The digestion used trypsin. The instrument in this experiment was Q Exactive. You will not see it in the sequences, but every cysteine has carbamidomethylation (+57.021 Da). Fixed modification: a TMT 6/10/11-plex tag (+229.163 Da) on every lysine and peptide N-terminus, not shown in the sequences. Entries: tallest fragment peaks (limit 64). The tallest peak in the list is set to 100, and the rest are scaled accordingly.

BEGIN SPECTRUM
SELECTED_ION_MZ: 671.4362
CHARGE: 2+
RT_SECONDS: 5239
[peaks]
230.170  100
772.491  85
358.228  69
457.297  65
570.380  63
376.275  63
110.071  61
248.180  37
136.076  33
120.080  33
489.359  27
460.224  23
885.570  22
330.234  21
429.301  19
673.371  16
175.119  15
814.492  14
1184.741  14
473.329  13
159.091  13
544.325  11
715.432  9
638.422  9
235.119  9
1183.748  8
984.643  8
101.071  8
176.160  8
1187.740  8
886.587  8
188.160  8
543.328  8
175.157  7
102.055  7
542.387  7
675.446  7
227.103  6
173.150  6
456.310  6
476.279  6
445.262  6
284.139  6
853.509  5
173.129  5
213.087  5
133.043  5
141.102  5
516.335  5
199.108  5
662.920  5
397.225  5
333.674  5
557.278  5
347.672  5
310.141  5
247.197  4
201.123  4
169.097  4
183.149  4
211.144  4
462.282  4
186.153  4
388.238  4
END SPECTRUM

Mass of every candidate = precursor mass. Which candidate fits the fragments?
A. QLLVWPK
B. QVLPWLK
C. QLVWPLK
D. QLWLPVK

Choice B (QVLPWLK).

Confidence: high
Fragment annotation: 101.07 -> immonium Q, 159.09 -> immonium W, 183.15 -> internal LP-CO, 211.14 -> internal LP, 230.17 -> whole tag, 284.14 -> internal PW, 330.23 -> a1, 358.23 -> b1, 376.28 -> y1, 397.23 -> internal LPW, 429.30 -> a2, 457.30 -> b2, 489.36 -> y2, 542.39 -> a3, 570.38 -> b3, 662.92 -> precursor-NH3++, 772.49 -> y4, 853.51 -> b5, 885.57 -> y5, 984.64 -> y6